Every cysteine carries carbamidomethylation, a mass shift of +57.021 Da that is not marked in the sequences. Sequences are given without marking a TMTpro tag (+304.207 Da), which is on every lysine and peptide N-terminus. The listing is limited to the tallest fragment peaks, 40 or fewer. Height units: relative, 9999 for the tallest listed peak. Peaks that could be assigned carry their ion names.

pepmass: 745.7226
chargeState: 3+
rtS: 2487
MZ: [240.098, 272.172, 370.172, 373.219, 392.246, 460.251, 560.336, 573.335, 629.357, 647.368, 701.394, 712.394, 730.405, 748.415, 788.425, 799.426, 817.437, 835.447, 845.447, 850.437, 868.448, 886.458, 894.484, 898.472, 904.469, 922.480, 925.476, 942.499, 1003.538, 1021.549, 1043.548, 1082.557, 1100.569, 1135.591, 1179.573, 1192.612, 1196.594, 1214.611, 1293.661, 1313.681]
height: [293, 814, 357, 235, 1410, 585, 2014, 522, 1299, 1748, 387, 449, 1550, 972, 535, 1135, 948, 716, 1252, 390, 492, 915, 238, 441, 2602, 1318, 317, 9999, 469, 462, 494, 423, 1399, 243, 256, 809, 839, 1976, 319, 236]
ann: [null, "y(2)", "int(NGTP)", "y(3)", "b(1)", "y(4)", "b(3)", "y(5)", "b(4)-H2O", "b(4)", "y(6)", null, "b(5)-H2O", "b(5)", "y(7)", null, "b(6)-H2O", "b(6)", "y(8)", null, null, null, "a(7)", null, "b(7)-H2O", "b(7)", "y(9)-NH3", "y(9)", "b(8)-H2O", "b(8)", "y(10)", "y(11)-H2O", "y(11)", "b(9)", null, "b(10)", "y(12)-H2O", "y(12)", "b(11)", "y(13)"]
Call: SPASTSSVNGTPGSQLSTPR
Match probability: 99%
Modifications: only the fixed ones
Elemental formula: C86[13C]7H156N26[15N]2O35
Share of listed intensity explained: 90%
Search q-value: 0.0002
From protein: Serine/threonine-protein kinase DCLK1 (Dclk1, A0A8I5ZWQ8)
Measured neutral mass: 2234.146 Da
Residues the ladder does not order: P2-A3, P19-R20

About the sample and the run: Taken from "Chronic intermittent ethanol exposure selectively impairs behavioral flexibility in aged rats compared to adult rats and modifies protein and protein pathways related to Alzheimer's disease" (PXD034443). The biological source of the sample is Rattus norvegicus. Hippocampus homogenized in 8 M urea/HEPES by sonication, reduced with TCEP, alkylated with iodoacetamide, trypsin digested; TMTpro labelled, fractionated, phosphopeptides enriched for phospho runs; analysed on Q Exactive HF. Sample conditions: material: hippocampus; time: aged (70 weeks old at start); tmt mix: ethanol gavage and water gavage rats; fraction: 21. Cleaved with trypsin. Recorded on Q Exactive HF.